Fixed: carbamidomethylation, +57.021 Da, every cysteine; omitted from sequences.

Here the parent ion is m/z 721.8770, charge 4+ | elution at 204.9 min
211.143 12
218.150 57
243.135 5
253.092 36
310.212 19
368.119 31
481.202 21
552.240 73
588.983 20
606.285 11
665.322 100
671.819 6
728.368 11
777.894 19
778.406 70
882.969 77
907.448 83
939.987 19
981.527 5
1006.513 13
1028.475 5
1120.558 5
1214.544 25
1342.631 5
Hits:
1) DHDLALLEVNPLVIKADGDLHCLDAK (0.99)
Modifications: only the fixed ones | Molecular formula: C126H206N34O41S | Precursor error: -0.4 ppm | Share of listed intensity explained: 99% | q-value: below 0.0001 | Species: Pseudomonas putida | Stretches of unproven order: D1-H2, P11-L12, A16-D17, G18-H21, C22-D24, A25-K26
Assignments:
  665.322 b6
  907.448 b8
  882.969 y16(2+)
  552.240 b5
  778.406 b7
  218.150 y2
  253.092 b2
  368.119 b3
  1214.544 y11
  481.202 b4
  588.983 y16(3+)
  939.987 y17(2+)
  777.894 y14(2+)
  310.212 int. PLV
  1006.513 b9
  211.143 int. PL
  728.368 y13(2+)
  606.285 y5
  671.819 y12(2+)
  1028.475 y9
  1120.558 b10
  1342.631 y12
  243.135 int. LE

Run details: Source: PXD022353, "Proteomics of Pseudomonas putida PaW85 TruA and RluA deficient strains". The origin of the sample is Pseudomonas putida KT2440. Conditions of this sample: strain: PaW85 (KT2440 isogenic); material: whole cells; genotype: truA deletion; medium: M9 glucose + casamino acids; time: mid-log phase. Digestion: trypsin. Measurements were performed with LTQ Orbitrap XL as the instrument.